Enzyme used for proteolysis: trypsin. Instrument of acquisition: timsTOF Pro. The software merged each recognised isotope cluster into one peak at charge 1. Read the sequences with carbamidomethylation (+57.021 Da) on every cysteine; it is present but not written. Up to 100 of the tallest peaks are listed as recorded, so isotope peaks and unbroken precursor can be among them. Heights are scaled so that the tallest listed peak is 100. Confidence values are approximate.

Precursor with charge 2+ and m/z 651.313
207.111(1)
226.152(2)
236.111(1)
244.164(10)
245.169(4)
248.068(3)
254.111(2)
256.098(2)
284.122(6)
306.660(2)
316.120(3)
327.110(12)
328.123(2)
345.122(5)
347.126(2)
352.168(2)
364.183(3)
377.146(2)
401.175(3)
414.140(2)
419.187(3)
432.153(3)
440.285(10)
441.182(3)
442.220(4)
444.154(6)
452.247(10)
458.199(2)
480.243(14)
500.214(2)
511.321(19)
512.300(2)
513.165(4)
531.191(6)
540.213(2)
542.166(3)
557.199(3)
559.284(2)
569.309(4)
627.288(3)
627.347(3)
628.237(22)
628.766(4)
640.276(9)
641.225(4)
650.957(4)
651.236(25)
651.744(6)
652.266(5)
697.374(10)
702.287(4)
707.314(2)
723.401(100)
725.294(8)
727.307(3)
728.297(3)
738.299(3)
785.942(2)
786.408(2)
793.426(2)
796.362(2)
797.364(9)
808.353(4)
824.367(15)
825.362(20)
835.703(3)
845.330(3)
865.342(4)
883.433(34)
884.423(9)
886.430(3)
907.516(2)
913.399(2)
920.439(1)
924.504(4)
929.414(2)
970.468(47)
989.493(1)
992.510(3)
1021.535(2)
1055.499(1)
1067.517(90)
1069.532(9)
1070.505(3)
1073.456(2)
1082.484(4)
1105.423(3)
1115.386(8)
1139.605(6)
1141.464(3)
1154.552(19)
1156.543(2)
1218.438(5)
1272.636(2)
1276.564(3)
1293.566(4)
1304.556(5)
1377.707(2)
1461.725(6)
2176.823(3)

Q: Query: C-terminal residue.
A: Lysine, i.e. K.

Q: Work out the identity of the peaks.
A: y(2) +PK at 244.164, y(4) +PV at 440.285, y(5) +A at 511.321, y(7) +PD at 723.401, y(8) +C at 883.433, y(8)^2 at 442.220, y(9) +S at 970.468, y(10) +P at 1067.517, y(11) +S at 1154.552, b(4) at 419.187, b(4)-18 at 401.175, a(2) at 207.111, SC internal at 248.068, PDA internal at 284.122, PSC-18 internal at 327.110, PSC internal at 345.122, SPSC internal at 432.153, CPDA internal at 444.154, PDAPV internal at 480.243, PSCPD internal at 557.199, PSCPDA internal at 628.237, y(2)+i at 245.169

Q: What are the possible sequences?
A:
1. FSPSCPDAPVPK (99%)

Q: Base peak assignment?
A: m/z 723.401: y(7), the last 7 residues (PDAPVPK), charge 1+.

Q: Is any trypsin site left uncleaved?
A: Zero.

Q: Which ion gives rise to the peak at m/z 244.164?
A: Peak at m/z 244.164, assigned y(2): the last 2 residues (PK), charge 1+.